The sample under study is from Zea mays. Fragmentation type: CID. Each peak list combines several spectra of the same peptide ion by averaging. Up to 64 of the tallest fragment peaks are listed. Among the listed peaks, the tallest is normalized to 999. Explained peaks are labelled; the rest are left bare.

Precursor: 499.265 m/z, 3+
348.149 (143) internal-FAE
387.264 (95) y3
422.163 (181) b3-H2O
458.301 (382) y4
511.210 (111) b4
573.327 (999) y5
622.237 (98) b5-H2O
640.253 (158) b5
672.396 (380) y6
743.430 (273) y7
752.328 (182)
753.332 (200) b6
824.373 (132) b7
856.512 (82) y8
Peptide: EYFAELAVDAVLR
How sure: 99%
Mods: none
Molecular formula: C69H106N16O21
Share of listed intensity explained: 95%
Bond coverage: 7 of 12
Residues whose order the peaks leave open: E1-A4, V11-R13